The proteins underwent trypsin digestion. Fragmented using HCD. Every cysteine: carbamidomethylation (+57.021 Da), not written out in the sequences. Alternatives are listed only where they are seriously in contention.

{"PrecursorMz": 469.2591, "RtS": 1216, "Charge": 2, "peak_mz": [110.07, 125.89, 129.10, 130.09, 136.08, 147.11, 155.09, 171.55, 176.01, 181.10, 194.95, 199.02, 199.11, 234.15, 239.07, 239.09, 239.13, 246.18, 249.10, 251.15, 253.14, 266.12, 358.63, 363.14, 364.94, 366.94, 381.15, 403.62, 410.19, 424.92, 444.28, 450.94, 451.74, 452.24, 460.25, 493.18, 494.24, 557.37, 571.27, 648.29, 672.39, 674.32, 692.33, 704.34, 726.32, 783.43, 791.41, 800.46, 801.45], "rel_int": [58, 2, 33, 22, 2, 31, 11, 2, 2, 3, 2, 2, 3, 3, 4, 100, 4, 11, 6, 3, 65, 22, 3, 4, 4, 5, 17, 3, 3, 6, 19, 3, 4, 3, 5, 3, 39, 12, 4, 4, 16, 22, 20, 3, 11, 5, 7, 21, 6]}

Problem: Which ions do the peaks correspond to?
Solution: imm H at 110.07, y1-H2O at 129.10, y1-NH3 at 130.09, y1 at 147.11, int PT-H2O at 181.10, int PT at 199.11, y2 at 246.18, b2-NH3 at 249.10, b2 at 266.12, b3-H2O at 363.14, b3 at 381.15, y4 at 444.28, p-H2O^2 at 460.25, b4 at 494.24, y5 at 557.37, y6 at 672.39, b6-H2O at 674.32, b6 at 692.33, y7-NH3 at 783.43, b7 at 791.41, y7 at 800.46

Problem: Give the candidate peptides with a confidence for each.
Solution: HQDIPTVK, near certain, 99%